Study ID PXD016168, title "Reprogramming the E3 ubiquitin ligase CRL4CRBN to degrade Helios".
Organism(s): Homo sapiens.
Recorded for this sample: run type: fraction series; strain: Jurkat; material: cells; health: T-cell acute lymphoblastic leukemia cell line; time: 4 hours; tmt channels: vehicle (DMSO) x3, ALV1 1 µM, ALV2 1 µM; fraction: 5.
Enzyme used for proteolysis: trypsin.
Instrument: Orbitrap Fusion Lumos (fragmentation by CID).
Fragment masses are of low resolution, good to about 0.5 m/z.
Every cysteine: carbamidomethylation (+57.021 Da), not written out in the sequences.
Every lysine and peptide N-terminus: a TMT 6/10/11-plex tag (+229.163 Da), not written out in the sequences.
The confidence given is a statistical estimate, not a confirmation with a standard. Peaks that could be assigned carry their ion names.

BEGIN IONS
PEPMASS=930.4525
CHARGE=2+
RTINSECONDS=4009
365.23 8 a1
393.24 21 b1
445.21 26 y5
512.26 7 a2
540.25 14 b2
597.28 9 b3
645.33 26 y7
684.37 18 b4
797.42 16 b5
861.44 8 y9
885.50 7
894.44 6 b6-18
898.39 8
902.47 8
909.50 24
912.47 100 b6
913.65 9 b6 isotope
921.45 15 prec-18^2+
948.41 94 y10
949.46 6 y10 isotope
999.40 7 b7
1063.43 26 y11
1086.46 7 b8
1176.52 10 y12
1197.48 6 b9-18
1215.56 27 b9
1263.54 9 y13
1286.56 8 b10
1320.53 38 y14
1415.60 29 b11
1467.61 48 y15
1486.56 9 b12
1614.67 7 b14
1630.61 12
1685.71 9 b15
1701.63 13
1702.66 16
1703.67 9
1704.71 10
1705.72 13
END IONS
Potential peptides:
1) YFGSIDSSEAEAGAAR [99%]
Elemental formula: C77[13C]4H123N20[15N]O29 | Monoisotopic mass: 1858.8900 Da | Protein: Period circadian protein homolog 1 (PER1, O15534) | Measured neutral mass: 1858.890 Da